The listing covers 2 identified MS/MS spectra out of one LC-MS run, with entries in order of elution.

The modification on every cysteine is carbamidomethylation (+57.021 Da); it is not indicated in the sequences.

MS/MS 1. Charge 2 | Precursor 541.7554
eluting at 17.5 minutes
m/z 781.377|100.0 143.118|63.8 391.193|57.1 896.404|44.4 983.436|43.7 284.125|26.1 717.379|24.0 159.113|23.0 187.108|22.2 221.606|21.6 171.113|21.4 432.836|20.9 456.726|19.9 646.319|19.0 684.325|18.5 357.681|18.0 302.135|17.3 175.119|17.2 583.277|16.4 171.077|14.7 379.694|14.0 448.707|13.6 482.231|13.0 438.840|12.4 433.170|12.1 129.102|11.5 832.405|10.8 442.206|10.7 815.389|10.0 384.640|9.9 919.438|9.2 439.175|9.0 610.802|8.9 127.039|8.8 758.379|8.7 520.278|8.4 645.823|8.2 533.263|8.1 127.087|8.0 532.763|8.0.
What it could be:
#1 VSDPTTSTM(ox)K - 99%
Bonds covered: 6 of 9
Protein: Collagen alpha-1(XII) chain (COL12A1, Q99715)
Residues whose order the peaks leave open: S7-K10
Assignments:
m/z 129.102: y1-H2O
m/z 159.113: a2
m/z 187.108: b2
m/z 284.125: b3-H2O
m/z 302.135: b3
m/z 391.193: y7 2+
m/z 448.707: y8 2+
m/z 482.231: y4
m/z 583.277: y5
m/z 684.325: y6
m/z 717.379: y7-CH4SO
m/z 781.377: y7
m/z 832.405: y8-CH4SO
m/z 896.404: y8
m/z 919.438: y9-CH4SO
m/z 983.436: y9

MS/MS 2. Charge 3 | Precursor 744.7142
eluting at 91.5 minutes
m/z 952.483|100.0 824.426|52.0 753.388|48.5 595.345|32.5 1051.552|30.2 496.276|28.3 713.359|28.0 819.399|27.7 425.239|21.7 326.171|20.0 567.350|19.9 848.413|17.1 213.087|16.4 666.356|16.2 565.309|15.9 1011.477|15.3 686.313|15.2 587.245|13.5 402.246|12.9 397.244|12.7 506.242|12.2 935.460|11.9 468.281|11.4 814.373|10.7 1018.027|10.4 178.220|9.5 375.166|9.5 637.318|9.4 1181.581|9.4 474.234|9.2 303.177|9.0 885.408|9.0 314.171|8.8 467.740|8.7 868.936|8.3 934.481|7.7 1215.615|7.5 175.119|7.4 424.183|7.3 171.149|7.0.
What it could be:
#1 GLPDLVPDPNYVQASTYVQR - 99%
Bonds covered: 12 of 19
Protein: Lysyl oxidase homolog 1 (LOXL1, Q08397)
Residues whose order the peaks leave open: G1-L5, P7-D8, P9-Y11
Assignments:
m/z 175.119: y1
m/z 213.087: internal-PD
m/z 303.177: y2
m/z 326.171: internal-LPD
m/z 375.166: internal-PNY
m/z 402.246: y3
m/z 424.183: internal-PDPN
m/z 425.239: internal-PDLV
m/z 467.740: y8-H2O 2+
m/z 468.281: a5
m/z 474.234: internal-PNYV
m/z 496.276: b5
m/z 565.309: y4
m/z 567.350: a6
m/z 587.245: internal-PDPNY
m/z 595.345: b6
m/z 637.318: internal-PDLVPD
m/z 666.356: y5
m/z 686.313: internal-PDPNYV
m/z 713.359: y12 2+
m/z 753.388: y6
m/z 819.399: y14 2+
m/z 824.426: y7
m/z 868.936: y15 2+
m/z 934.481: y8-H2O
m/z 935.460: y8-NH3
m/z 952.483: y8
m/z 1051.552: y9
m/z 1181.581: b11

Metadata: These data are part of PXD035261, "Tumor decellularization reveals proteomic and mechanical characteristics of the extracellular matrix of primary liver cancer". The sample under study is from Homo sapiens. The sample was digested using trypsin. Instrument and fragmentation method: Orbitrap Fusion Lumos, HCD.